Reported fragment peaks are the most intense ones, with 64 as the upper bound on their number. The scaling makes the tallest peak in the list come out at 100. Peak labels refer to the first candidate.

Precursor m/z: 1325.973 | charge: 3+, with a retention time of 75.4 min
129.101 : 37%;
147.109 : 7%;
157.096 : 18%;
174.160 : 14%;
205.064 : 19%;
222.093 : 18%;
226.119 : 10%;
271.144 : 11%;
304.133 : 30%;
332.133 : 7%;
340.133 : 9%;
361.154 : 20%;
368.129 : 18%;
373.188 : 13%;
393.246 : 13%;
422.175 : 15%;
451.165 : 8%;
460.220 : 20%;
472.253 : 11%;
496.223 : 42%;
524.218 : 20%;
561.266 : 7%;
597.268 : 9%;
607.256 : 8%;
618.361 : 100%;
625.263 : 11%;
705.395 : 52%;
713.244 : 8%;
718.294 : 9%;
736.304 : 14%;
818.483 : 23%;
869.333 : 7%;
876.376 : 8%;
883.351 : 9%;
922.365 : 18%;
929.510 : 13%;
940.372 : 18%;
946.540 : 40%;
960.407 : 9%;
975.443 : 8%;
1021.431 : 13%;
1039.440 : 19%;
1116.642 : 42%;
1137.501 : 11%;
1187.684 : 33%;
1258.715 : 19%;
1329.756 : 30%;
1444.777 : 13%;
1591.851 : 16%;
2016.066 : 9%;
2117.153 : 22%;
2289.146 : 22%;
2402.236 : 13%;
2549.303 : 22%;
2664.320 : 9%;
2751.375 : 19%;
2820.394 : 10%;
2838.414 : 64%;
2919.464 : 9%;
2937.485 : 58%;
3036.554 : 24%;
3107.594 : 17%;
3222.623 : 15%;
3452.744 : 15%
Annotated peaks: {"129.10": "a2", "157.10": "b2", "205.06": "internal-M(ox)G", "226.12": "internal-PQ", "304.13": "b3", "361.15": "b4", "368.13": "internal-M(ox)GY", "373.19": "internal-PQF", "393.25": "y3", "460.22": "b5-CH4SO", "472.25": "internal-PQFV", "496.22": "a5", "524.22": "b5", "561.27": "b6-CH4SO", "597.27": "a6", "607.26": "b6-H2O", "618.36": "y5", "625.26": "b6", "705.40": "y6", "736.30": "b7-H2O", "818.48": "y7", "869.33": "b8", "876.38": "b9-CH4SO", "922.37": "b9-H2O", "929.51": "y8-NH3", "940.37": "b9", "946.54": "y8", "975.44": "b10-CH4SO", "1021.43": "b10-H2O", "1039.44": "b10", "1116.64": "y10", "1187.68": "y11", "1258.72": "y12", "1329.76": "y13", "1444.78": "y14", "1591.85": "y15", "2016.07": "y19", "2289.15": "y22", "2402.24": "y23", "2549.30": "y24", "2664.32": "y25", "2751.38": "y26", "2820.39": "y27-H2O", "2838.41": "y27", "2919.46": "y28-H2O", "2937.49": "y28", "3036.55": "y29", "3107.59": "y30", "3222.62": "y31", "3452.74": "y33"}
Likeliest peptide: GVM(ox)GYTEDAVVSSDFLGDTHSSIFDAAAGIQLSPQFVK
Confidence: 0.99
Modified residues: oxidation on M3
Share of listed intensity explained: 88%
Backbone bonds with an ion: 27 of 37
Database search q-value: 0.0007
Order taken from the database: G1-V2, G17-T19, H20-I23, G29-I30, P34-Q35, F36-K38

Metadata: The protease used was trypsin.